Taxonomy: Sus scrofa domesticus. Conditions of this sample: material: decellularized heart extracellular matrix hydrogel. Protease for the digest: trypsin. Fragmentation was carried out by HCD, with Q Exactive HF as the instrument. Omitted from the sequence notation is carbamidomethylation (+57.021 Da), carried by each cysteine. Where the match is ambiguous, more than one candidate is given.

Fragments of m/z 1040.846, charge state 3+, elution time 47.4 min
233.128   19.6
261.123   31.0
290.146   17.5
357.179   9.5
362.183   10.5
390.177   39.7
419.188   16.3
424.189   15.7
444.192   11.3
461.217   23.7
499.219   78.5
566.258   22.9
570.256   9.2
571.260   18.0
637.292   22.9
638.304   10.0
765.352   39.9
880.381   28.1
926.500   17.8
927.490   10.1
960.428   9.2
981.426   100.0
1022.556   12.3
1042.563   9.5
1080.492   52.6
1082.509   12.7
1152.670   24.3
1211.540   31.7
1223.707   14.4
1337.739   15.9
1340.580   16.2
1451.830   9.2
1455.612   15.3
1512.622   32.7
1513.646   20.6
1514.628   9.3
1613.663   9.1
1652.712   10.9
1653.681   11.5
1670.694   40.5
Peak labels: 290.146 y2 +DR | 419.188 y3 +E | 566.258 y4 +F | 637.292 y5 +A | 765.352 y6 +Q | 880.381 y7 +D | 981.426 y8 +T | 1080.492 y9 +V | 1211.540 y10 +M | 1340.580 y11 +E | 1455.612 y12 +D | 1512.622 y13 +G | 1613.663 y14 +T | 1670.694 y15 +G | 926.500 b8 | 1152.670 b10 +LI | 1223.707 b11 +A | 1337.739 b12 +N | 1653.681 y15-NH3 | 1022.556 b9-NH3 | 357.179 internal LEN
Plausible peptides:
#1 AKLQELENLIANLGTGDEMVTDQAFEDR (secure, 99%)
PTMs: none
Calculated monoisotopic mass: 3119.5081 Da
Backbone bonds with an ion: 18 of 27
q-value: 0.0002